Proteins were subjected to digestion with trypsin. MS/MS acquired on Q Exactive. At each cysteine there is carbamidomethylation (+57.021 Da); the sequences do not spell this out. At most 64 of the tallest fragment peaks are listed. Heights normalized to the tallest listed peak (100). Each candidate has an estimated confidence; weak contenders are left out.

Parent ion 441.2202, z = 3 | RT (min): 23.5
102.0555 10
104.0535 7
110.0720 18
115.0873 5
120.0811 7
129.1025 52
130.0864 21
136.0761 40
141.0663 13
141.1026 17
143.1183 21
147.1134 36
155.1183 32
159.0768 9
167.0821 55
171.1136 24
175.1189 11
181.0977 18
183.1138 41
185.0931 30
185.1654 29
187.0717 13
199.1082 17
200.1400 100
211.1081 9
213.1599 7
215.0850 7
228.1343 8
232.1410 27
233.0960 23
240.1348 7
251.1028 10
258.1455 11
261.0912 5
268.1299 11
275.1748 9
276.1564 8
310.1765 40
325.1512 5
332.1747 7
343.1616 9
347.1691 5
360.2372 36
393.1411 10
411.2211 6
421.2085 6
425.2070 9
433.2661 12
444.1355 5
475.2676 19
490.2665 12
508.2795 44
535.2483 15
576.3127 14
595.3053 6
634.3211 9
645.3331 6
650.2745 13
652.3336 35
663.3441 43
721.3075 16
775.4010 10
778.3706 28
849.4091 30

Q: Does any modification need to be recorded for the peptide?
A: Negative.

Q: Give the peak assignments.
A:
- 147.1134: y1 +K
- 360.2372: y3 +GR
- 475.2676: y4 +D
- 576.3127: y5 +T
- 663.3441: y6 +S
- 332.1747: y6^2
- 778.3706: y7 +D
- 849.4091: y8 +A
- 425.2070: y8^2
- 261.0912: b2 +EM
- 129.1025: y1-18
- 130.0864: y1-17
- 645.3331: y6-18
- 102.0555: a1
- 233.0960: a2
- 104.0535: immonium M

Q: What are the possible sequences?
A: EMIVADSTDGRK
Probability: 99%

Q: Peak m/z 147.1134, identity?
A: m/z 147.1134 is due to y1, that is, the last residue (K), charge 1+.

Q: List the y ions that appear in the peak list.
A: y1, y3, y4, y5, y6, y7 and y8.

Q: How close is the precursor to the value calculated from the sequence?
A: m/z (calc) = 441.2187; error = +3.3 ppm.

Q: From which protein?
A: Pyruvate, phosphate dikinase (HMPREF9195_01459, A0AA87NQM2, Treponema medium), residues 594 to 605.